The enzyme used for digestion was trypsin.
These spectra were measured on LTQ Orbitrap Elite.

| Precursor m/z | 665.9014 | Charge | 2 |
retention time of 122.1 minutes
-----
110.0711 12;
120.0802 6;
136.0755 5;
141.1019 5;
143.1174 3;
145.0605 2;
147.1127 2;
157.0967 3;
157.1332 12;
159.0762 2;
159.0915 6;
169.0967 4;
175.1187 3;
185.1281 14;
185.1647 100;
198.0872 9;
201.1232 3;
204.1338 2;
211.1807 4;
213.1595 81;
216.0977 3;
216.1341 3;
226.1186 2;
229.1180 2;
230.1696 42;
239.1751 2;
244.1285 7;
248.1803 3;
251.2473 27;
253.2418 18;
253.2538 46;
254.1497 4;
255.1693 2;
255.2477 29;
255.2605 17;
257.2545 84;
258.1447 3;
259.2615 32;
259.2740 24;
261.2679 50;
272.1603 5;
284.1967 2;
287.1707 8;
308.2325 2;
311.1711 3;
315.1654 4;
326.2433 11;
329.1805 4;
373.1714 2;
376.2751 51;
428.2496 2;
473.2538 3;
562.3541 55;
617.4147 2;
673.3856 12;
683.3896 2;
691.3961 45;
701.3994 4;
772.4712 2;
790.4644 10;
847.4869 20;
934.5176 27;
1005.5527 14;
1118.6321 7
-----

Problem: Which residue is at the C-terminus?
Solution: Lysine, K.

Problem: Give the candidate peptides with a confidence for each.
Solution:
#1 LVLASGVEWK(+229.16) (0.99)

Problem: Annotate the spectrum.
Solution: y1 = 376.2751 | y2 = 562.3541 | y3 = 691.3961 | y4 = 790.4644 | y5 = 847.4869 | y6 = 934.5176 | y7 = 1005.5527 | y8 = 1118.6321 | b2 = 213.1595 | b3 = 326.2433 | y3-H2O = 673.3856 | b3-H2O = 308.2325 | a2 = 185.1647 | internal SG = 145.0605 | internal GV = 157.0967 | internal LA-CO = 157.1332 | internal AS = 159.0762 | internal LA = 185.1281 | internal ASG-H2O = 198.0872 | internal VE-CO = 201.1232 | internal ASG = 216.0977 | internal SGV-H2O = 226.1186 | internal VE = 229.1180 | internal SGV = 244.1285 | internal LAS-H2O = 254.1497 | internal LAS = 272.1603 | internal VLA = 284.1967 | internal ASGV = 315.1654 | internal LASG = 329.1805 | internal SGVE = 373.1714 | imm W = 159.0915 | tag ion = 230.1696

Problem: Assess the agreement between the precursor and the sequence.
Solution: Theory gives m/z 665.9002; the error is then +1.7 ppm.

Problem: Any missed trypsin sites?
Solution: None were missed.